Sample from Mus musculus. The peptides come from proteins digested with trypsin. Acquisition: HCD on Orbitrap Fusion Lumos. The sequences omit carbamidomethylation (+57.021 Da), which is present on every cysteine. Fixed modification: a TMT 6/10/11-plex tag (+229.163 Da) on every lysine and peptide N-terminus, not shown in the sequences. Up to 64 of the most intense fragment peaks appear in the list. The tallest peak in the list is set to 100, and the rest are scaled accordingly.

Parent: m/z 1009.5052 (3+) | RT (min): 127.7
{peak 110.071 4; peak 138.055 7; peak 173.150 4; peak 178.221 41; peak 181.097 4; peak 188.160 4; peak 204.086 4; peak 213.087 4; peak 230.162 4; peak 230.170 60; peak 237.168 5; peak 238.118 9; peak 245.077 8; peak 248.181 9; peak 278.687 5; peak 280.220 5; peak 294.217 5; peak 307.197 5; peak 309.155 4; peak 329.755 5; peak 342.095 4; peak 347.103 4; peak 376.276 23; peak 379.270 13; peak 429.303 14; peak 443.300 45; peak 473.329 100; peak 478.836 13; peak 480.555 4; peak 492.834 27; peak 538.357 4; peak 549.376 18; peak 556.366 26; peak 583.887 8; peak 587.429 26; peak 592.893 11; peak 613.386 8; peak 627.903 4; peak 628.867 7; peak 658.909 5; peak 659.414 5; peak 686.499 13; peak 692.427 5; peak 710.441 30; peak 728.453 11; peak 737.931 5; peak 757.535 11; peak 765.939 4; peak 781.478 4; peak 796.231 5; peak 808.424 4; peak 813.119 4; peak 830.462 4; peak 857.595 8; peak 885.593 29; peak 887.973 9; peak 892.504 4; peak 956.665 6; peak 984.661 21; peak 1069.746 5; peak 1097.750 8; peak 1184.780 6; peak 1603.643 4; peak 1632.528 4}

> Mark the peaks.
tag ion: 230.170
y2++: 237.168
internal ED: 245.077
y3-H3PO4++: 278.687
b1++: 294.217
y4-H3PO4++: 307.197
internal CEG: 347.103
y1: 376.276
b3++: 379.270
b4++: 443.300
y2: 473.329
b5++: 492.834
b6++: 549.376
y3-H3PO4: 556.366
b7-H2O++: 583.887
b1: 587.429
b7++: 592.893
y4-H3PO4: 613.386
b2: 686.499
y5-H3PO4: 710.441
b3: 757.535
b10++: 765.939
y6-H3PO4: 781.478
y5: 808.424
b11++: 830.462
a4: 857.595
b4: 885.593
b12++: 887.973
a5: 956.665
b5: 984.661
a6: 1069.746
b6: 1097.750
b7: 1184.780

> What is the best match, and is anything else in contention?
KVAQVLSCEGEDEDEAPGT(+79.97)PK
Confidence: 0.99

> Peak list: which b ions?
b1, b2, b3, b4, b5, b6, b7, b10, b11 and b12.

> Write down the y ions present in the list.
y1, y2 and y5.

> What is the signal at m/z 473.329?
Peak m/z 473.329 -> y2: the last 2 residues (PK), charge 1+.

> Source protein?
DNA ligase 1 (Lig1, P37913), residues 59 to 79.